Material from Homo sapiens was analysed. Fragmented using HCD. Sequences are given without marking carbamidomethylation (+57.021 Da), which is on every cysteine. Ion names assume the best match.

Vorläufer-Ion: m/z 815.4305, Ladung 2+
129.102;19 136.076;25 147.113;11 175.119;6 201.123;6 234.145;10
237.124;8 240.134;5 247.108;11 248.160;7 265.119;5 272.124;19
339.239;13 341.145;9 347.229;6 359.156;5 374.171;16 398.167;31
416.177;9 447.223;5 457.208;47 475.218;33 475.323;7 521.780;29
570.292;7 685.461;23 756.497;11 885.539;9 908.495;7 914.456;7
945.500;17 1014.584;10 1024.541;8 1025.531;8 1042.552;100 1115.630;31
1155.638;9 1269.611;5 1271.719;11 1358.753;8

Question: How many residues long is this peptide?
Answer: Number of residues: 15.

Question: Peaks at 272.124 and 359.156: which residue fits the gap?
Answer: Observed 87.032, residue mass 87.032, matched to serine (S).

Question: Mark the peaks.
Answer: 147.113 [y1 +K], 234.145 [y2 +S], 347.229 [y3 +L], 475.323 [y4 +K], 685.461 [y6 +PL], 756.497 [y7 +A], 885.539 [y8 +E], 1014.584 [y9 +E], 1115.630 [y10 +T], 1271.719 [y12 +GV], 1358.753 [y13 +S], 272.124 [b2 +(carb)-DL], 359.156 [b3 +S], 416.177 [b4 +G], 129.102 [y1-H2O], 341.145 [b3-H2O], 398.167 [b4-H2O], 339.239 [int(PLK)]

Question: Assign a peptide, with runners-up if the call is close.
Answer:
1. (carb)-DLSGVTEEAPLKLSK (strong, 90%)